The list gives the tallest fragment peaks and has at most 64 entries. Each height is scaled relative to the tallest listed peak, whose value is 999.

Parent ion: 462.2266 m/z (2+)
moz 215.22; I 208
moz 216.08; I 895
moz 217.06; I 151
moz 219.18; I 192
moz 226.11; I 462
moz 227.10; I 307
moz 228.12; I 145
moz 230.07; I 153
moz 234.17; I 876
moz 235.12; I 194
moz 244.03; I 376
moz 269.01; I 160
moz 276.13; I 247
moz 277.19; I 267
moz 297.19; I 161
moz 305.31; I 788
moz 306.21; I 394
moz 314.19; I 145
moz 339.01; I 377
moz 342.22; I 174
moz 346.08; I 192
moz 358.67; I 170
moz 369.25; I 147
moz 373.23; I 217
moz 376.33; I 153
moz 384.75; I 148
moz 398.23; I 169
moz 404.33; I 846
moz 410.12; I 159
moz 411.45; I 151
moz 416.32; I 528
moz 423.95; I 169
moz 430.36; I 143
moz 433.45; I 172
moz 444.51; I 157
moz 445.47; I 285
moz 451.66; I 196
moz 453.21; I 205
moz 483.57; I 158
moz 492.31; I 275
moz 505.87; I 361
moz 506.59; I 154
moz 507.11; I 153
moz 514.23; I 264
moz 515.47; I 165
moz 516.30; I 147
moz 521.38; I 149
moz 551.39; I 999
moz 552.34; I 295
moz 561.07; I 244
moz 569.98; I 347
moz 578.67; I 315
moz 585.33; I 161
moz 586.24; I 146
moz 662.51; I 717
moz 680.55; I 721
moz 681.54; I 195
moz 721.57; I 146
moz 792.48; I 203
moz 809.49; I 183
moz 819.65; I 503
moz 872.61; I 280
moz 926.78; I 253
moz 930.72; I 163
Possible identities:
* NEEFVASK [99%]
Formula: C40H62N10O15; Monoisotopic mass: 922.4396 Da; Error: -1.0 ppm; Intensity explained: 39%; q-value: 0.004; Neutral mass: 922.439 Da; Specificity: one end was not made by the enzyme
Matched peaks: a2 at 216.08, b2-H2O at 226.11, y2 at 234.17, b2 at 244.03, y3 at 305.31, b3 at 373.23, y4 at 404.33, prec-H2O 2+ at 453.21, y5 at 551.39, y5 M+1 at 552.34, y6 at 680.55, y6 M+1 at 681.54, y7-NH3 at 792.48, y7 at 809.49

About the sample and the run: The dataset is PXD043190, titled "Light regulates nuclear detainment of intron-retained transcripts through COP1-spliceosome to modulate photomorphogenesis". Organism of origin: Arabidopsis thaliana. Experimental condition: genotype: DCS4 overexpression (Flag tag); treatment: immunoprecipitation bait DCS4 (Flag tag). Protease used: trypsin. Instrument: Orbitrap Fusion, HCD. The fragment scans are low resolution (about ±0.5 m/z).